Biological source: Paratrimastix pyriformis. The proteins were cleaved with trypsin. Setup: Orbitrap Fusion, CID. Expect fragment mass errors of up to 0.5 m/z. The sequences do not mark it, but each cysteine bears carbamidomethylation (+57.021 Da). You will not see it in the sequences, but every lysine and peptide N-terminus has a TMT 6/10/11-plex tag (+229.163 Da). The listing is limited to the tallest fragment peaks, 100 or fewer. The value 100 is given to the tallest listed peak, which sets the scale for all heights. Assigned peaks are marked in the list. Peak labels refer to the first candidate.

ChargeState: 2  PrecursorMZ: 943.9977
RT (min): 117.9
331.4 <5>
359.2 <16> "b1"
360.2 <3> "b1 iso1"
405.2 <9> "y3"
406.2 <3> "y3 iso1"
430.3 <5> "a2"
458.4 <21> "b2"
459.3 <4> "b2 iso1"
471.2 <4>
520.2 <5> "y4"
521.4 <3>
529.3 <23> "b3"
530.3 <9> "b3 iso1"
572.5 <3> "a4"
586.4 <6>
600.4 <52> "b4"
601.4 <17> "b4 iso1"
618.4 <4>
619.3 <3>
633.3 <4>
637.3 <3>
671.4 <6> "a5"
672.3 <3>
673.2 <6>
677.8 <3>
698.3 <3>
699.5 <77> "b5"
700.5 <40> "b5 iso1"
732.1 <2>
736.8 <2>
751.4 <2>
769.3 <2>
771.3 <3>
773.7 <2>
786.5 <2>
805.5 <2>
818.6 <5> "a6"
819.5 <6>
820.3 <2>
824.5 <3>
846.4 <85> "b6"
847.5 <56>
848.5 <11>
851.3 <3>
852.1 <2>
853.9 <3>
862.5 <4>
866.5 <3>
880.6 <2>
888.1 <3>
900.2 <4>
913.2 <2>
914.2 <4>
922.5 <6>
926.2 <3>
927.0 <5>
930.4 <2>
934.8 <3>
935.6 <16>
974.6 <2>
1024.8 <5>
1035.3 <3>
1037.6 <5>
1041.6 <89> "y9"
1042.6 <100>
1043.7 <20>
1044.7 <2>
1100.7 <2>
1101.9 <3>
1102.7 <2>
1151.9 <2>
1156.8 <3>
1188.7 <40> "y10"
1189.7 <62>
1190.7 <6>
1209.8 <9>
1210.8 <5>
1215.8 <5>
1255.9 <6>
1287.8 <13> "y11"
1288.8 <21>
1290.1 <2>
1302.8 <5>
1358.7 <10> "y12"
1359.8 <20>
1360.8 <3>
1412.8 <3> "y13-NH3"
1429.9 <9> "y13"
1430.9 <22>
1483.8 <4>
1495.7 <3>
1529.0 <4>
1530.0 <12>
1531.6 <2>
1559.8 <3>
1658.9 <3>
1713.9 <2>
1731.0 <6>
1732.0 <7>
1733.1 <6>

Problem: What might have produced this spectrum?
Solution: EVAAVFPPPTEDVMR
Posterior probability: 99%

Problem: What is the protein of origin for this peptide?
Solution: ethanolamine-phosphate cytidylyltransferase (PAPYR_1898, A0ABQ8URJ4), residues 161 to 175.

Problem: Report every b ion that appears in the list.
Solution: b1, b2, b3, b4, b5 and b6.